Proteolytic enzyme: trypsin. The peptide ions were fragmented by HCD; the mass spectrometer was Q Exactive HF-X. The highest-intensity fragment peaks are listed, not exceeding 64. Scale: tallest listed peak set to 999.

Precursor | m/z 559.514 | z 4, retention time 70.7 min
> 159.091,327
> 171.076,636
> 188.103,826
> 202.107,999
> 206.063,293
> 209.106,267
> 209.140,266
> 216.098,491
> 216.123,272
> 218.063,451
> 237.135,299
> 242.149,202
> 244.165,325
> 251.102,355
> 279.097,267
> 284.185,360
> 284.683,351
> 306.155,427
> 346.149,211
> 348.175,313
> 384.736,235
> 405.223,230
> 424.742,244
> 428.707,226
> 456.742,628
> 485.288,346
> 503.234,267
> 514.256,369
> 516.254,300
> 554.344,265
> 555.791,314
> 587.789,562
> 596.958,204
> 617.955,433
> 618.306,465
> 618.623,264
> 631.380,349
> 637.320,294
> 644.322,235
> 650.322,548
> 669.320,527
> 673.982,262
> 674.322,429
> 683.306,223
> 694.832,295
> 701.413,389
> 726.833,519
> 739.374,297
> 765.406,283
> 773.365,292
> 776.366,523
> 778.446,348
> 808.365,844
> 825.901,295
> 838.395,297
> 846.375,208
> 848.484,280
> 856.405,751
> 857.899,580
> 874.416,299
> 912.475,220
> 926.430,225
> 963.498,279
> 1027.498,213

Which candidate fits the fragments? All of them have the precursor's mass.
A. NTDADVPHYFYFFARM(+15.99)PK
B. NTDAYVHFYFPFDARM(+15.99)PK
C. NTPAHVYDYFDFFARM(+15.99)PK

Candidate C, NTPAHVYDYFDFFARM(+15.99)PK. Matched b and y ions per candidate: 6 for A, 4 for B and 15 for C.

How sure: firm
Fragment ions: 244.165 y_2+, 765.406 y_6+, 912.475 y_7+, 456.742 y_7++, 1027.498 y_8+, 514.256 y_8++, 587.789 y_9++, 669.320 y_10++, 726.833 y_11++, 808.365 y_12++, 857.899 y_13++, 926.430 y_14++, 617.955 y_14+++, 673.982 y_16+++, 216.098 b_2+, 554.344 y_5-CH4SO+, 701.413 y_6-CH4SO+, 424.742 y_7-CH4SO++, 963.498 y_8-CH4SO+, 555.791 y_9-CH4SO++, 637.320 y_10-CH4SO++, 694.832 y_11-CH4SO++, 776.366 y_12-CH4SO++, 825.901 y_13-CH4SO++, 503.234 b_5-H2O+, 188.103 a_2+, 306.155 internal PAH, 405.223 internal PAHV, 674.322 y_16+++ M+1